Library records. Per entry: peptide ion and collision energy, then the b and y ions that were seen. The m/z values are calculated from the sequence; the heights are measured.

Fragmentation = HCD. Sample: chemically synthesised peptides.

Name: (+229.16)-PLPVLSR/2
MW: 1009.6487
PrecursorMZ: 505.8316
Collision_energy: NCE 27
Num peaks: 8
175.119 100 y1
262.151 7 y2
440.307 76 b2
571.356 57 y5
636.428 55 b4
684.440 9 y6
749.512 47 b5
836.544 41 b6

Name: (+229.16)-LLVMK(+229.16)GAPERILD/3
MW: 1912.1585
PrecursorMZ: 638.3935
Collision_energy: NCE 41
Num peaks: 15
247.129 18 y2
343.254 100 b1
456.338 72 b2
516.314 27 y4
522.356 22 b5²⁺
550.867 43 b6²⁺
555.407 41 b3
586.385 84 b7²⁺
614.367 13 y9²⁺
679.887 17 y10²⁺
686.447 18 b4
699.433 47 b9²⁺
729.421 20 y11²⁺
742.409 35 y6
785.963 23 y12²⁺

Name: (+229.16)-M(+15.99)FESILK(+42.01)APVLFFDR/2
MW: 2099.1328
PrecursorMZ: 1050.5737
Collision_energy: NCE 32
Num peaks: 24
175.119 100 y1
290.146 12 y2
377.206 25 b1
437.214 15 y3
524.274 10 b2
584.283 22 y4
604.333 8 b8²⁺
653.317 15 b3
697.367 8 y5
740.349 17 b4
796.435 8 y6
853.433 14 b5
893.488 56 y7
964.525 47 y8
966.517 17 b6
1134.631 43 y9
1136.622 19 b7
1207.659 17 b8
1247.715 56 y10
1360.799 15 y11
1403.781 7 b10
1447.831 26 y12
1576.873 13 y13
1723.942 6 y14

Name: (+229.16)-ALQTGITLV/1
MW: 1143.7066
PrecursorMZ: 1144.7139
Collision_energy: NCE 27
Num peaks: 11
301.207 13 b1
414.291 27 b2
542.350 47 b3
603.371 2 y6
643.398 38 b4
700.419 34 b5
731.430 3 y7
813.503 100 b6
844.514 3 y8
914.551 65 b7
1027.635 61 b8

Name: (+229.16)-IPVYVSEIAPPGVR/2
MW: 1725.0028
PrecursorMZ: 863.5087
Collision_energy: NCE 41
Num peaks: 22
175.119 28 y1
274.187 5 y2
331.209 1 y3
343.254 100 b1
428.262 8 y4
440.307 8 b2
525.314 51 y5
539.375 14 b3
596.352 21 y6
702.439 13 b4
709.436 23 y7
801.507 4 b5
838.478 5 y8
888.539 3 b6
925.510 18 y9
1017.582 8 b7
1024.579 13 y10
1130.666 3 b8
1187.642 12 y11
1201.703 2 b9
1286.710 3 y12
1383.763 55 y13

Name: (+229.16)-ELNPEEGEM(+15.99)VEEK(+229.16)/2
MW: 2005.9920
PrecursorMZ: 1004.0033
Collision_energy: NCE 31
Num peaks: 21
359.213 30 b1
376.276 26 y1
472.297 37 b2
505.318 23 y2
586.340 100 b3
634.361 13 y3
711.337 12 y10²⁺
733.429 12 y4
812.435 23 b5
880.465 5 y5
941.478 28 b6
998.499 4 b7
1066.529 18 y7
1127.542 18 b8
1195.571 9 y8
1274.577 3 b9
1373.646 3 b10
1421.667 38 y10
1502.688 8 b11
1535.710 12 y11
1648.794 3 y12